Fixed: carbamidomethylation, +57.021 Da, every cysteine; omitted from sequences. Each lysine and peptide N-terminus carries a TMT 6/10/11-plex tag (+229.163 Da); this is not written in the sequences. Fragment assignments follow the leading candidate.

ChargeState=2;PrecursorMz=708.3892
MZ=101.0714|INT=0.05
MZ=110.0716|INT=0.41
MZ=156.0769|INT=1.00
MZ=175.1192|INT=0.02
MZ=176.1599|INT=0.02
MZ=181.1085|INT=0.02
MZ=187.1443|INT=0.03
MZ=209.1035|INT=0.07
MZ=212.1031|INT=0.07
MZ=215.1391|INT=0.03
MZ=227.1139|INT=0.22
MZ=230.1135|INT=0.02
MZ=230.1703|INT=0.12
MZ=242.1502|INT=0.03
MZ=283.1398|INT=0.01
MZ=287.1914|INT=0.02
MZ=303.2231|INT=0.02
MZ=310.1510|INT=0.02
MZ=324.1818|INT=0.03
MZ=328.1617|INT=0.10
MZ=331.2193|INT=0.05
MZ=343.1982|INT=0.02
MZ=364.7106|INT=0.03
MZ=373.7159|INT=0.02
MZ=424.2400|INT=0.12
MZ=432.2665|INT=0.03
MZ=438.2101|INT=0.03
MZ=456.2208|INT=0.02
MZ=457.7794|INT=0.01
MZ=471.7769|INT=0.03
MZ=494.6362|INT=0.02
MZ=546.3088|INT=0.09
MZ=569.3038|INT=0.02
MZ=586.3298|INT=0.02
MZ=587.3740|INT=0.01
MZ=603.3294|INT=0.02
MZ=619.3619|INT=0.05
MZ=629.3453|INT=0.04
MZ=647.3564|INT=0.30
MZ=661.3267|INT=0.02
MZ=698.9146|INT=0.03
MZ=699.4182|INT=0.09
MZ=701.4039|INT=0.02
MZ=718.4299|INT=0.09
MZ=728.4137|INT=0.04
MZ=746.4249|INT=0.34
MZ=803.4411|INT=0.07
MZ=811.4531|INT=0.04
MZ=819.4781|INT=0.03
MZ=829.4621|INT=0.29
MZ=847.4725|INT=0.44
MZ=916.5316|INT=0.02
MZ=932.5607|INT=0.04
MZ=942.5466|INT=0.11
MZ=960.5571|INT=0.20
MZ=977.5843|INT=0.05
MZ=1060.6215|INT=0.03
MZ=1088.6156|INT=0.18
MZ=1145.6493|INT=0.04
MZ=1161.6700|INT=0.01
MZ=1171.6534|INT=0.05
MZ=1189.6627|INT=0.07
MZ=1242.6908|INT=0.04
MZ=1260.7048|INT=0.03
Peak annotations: 156.0769: y1 +H, 227.1139: y2 +A, 328.1617: y3 +T, 456.2208: y4 +Q, 569.3038: y5 +L, 331.2193: b1 +T, 432.2665: b2 +T, 546.3088: b3 +N, 647.3564: b4 +T, 746.4249: b5 +V, 847.4725: b6 +T, 960.5571: b7 +L, 1088.6156: b8 +Q, 1189.6627: b9 +T, 1260.7048: b10 +A, 209.1035: y2-H2O, 310.1510: y3-H2O, 438.2101: y4-H2O, 629.3453: b4-H2O, 728.4137: b5-H2O, 829.4621: b6-H2O, 942.5466: b7-H2O, 1171.6534: b9-H2O, 1242.6908: b10-H2O, 303.2231: a1, 619.3619: a4, 718.4299: a5, 819.4781: a6, 932.5607: a7, 1060.6215: a8, 1161.6700: a9, 187.1443: int(TL-CO), 212.1031: int(QT-H2O), 215.1391: int(TL), 230.1135: int(QT), 242.1502: int(LQ), 343.1982: int(TLQ), 101.0714: immonium Q, 110.0716: immonium H, 230.1703: cleaved tag
Best candidate: TTNTVTLQTAH
Est. probability: 99%
Elemental formula: C57[13C]4H103N16[15N]O21 | Calculated mass: 1414.7619 Da | Mass error: +1.4 ppm | Intensity explained: 86% | Protein's organism: Staphylococcus aureus | Precursor neutral mass: 1414.764 Da | Order not fixed by the main ion series: none

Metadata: Derived from Staphylococcus aureus. Sample details: tmt mix: ticagrelor doses and temperatures (2D thermal proteome profiling). Cleaved with trypsin. Note that the instrument was Q Exactive.